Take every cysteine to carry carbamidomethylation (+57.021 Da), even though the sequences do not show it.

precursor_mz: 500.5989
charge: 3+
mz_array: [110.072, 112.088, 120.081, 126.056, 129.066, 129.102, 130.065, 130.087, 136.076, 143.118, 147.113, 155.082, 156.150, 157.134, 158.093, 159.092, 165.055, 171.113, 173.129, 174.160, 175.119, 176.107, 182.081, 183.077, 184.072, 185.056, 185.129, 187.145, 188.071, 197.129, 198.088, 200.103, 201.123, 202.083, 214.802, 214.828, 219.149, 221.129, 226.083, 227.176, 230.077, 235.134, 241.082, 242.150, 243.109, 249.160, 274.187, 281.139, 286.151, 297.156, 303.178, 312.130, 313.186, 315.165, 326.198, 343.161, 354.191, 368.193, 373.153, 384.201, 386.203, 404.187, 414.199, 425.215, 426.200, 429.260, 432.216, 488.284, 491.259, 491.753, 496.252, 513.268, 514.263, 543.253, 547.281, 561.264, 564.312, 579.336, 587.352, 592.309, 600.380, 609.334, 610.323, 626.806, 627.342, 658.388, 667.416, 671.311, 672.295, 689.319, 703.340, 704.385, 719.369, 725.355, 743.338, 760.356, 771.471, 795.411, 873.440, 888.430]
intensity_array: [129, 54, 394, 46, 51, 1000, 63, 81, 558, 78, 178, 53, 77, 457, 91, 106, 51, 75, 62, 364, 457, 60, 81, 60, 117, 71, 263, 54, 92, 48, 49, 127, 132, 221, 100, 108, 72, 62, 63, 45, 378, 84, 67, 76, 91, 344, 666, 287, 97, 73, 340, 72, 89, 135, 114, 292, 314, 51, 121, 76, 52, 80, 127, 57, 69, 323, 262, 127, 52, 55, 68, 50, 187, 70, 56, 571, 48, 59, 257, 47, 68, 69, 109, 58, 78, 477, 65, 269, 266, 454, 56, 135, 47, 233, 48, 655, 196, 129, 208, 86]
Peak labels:
175.119  y1
303.178  y2
432.216  y3
561.264  y4
281.139  y4 2+
689.319  y5
760.356  y6
873.440  y7
185.129  b2
313.186  b3
514.263  b5
627.342  b6
158.093  y1-NH3
286.151  y2-NH3
543.253  y4-H2O
671.311  y5-H2O
672.295  y5-NH3
743.338  y6-NH3
496.252  b5-H2O
609.334  b6-H2O
610.323  b6-NH3
157.134  a2
297.156  internal NSL-H2O
315.165  internal NSL
112.088  Imm-R-NH3
Proposed peptides:
#1 ALQNSLLAQEEQR (confidence 99%)
Elemental formula: C62H106N20O23 | Error: +0.6 ppm | Bonds covered: 10 of 12 | Neutral mass: 1498.775 Da | Order taken from the database: A1-L2, N4-S5

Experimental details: Species sampled: Mus musculus. Conditions of this sample: material: testis; genotype: wild type; time: adult; extract: immunoprecipitate. enzyme=trypsin. Measurements were performed with Q Exactive as the instrument. Processing: isotope clusters collapsed and converted to charge 1; other peaks left as measured.